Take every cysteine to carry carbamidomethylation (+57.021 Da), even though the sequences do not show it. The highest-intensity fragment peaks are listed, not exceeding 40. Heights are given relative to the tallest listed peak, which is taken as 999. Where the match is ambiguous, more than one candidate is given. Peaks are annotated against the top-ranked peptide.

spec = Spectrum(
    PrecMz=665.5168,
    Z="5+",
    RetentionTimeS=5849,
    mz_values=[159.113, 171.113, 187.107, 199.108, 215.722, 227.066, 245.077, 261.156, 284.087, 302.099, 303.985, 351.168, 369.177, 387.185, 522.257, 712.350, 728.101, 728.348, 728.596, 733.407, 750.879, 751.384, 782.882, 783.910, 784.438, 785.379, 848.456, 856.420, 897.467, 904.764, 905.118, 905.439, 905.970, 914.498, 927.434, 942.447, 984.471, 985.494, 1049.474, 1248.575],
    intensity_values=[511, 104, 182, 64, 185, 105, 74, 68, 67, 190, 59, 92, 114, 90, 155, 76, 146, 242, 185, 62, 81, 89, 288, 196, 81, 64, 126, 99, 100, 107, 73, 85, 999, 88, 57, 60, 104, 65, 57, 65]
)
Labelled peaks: {"261.156": "y2", "387.185": "y6++", "1049.474": "y8", "782.882": "y13++", "522.257": "y13+++", "245.077": "b2", "302.099": "b3", "750.879": "y13-CH4SO++", "227.066": "b2-H2O", "284.087": "b3-H2O", "751.384": "y13-CH4SO++ iso1"}
ID: EDGLPTGYLFVWHEDPPAHLFEHM[Oxidation]DLNK (low, 60%)

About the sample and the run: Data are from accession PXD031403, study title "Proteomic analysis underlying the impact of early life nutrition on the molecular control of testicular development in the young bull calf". Species: Bos taurus. Testis tissue homogenized, digested with PreOmics iST kit; label-free DDA on Q Exactive HF-X with M-Class UPLC, C18 column, 85 min gradient. Experimental condition: material: testes parenchyma. For digestion, trypsin was used. Which fragmentation method? HCD.